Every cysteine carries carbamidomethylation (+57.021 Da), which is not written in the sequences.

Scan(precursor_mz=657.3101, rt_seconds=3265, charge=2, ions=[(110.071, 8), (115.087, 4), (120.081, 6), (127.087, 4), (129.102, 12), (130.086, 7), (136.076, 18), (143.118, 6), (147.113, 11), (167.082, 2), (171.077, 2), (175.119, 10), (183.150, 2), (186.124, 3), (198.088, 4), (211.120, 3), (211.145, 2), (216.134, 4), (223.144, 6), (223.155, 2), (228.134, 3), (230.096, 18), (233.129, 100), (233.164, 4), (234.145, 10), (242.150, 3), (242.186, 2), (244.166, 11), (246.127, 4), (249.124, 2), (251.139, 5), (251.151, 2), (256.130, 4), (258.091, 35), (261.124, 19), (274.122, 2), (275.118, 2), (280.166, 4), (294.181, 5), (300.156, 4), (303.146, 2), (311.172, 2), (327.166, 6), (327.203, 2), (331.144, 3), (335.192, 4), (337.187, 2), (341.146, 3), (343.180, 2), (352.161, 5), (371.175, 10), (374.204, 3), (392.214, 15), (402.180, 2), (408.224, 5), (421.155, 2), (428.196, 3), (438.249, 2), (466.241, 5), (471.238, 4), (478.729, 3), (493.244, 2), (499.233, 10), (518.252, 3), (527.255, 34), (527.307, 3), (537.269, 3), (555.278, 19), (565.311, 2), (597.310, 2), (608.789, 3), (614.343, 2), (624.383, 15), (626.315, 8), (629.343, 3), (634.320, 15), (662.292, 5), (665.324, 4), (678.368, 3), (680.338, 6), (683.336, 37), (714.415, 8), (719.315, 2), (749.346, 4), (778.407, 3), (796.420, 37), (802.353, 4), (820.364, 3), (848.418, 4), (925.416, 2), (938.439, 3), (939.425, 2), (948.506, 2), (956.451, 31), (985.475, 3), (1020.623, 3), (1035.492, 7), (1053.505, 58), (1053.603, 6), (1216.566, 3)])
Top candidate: PYPCLGAYGTSK, fairly high, 90%
Mods: only the fixed ones; Calculated mass: 1312.6122 Da; Taxon: Homo sapiens; Residues whose order the peaks leave open: none
Peak labels: {"y1": 147.113, "y2": 234.145, "y3": 335.192, "y4": 392.214, "y5": 555.278, "y6": 626.315, "y7": 683.336, "y8": 796.420, "y9": 956.451, "y9^2": 478.729, "y10": 1053.505, "y10^2": 527.255, "y11": 1216.566, "y11^2": 608.789, "b2": 261.124, "y1-18": 129.102, "y1-17": 130.086, "y2-18": 216.134, "y4-18": 374.204, "y5-18": 537.269, "y7-18": 665.324, "y8-18": 778.407, "y9-18": 938.439, "y9-17": 939.425, "y10-18": 1035.492, "y10-18^2": 518.252, "a2": 233.129, "internal PC-28": 230.096, "internal LGA": 242.150, "internal CL-28": 246.127, "internal PC": 258.091, "internal CL": 274.122, "internal CLG": 331.144, "internal PCL": 371.175, "internal CLGA": 402.180, "internal YPC": 421.155, "internal PCLG": 428.196, "internal PCLGA": 499.233, "imm Y": 136.076}

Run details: Material from Homo sapiens was analysed. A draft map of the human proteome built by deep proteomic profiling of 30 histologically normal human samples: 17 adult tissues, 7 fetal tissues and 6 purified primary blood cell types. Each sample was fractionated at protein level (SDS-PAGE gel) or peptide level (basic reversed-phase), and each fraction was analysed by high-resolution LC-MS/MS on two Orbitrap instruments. Experimental condition: clinical group: histologically normal; time: fetal; material: placenta; extract: basic reversed-phase peptide fractionation; method: basic reversed-phase fractionation, LTQ Orbitrap Elite; fraction: 13. Note that fragmentation was by HCD.